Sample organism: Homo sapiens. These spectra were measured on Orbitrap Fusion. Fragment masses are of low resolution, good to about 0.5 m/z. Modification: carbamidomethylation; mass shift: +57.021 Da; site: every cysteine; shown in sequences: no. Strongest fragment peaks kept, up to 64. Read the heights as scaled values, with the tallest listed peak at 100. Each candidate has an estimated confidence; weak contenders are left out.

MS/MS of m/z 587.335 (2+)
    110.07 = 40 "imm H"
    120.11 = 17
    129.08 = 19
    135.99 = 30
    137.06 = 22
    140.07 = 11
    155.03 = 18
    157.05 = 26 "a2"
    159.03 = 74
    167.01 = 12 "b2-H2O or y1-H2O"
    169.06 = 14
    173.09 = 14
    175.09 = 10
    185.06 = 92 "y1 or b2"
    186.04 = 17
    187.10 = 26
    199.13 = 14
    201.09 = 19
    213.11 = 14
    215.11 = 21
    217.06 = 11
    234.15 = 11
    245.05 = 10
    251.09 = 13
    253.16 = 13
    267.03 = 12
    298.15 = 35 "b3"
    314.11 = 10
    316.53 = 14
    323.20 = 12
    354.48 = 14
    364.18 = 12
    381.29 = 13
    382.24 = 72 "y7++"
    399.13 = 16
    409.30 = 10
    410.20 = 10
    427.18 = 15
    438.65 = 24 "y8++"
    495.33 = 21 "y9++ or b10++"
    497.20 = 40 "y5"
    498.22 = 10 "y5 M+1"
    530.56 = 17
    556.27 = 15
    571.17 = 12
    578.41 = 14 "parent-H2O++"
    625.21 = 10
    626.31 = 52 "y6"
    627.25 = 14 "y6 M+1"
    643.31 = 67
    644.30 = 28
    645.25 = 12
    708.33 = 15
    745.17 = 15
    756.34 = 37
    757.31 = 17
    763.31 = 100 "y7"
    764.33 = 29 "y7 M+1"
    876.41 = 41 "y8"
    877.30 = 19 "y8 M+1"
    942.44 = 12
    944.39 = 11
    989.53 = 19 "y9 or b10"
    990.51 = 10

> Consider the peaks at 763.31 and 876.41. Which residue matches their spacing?
Observed 113.10, residue mass 113.08, matched to leucine or isoleucine (L/I).

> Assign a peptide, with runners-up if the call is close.
LALLHEGTGPR[+10.0083]
Confidence in the match: 99%
Alternatives: nothing close

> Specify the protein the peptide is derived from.
Structural maintenance of chromosomes protein 3 (SMC3, Q9UQE7), residues 62 to 72.

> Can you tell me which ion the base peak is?
mz=763.31; ion=y7; description=the last 7 residues (HEGTGPR), charge 1+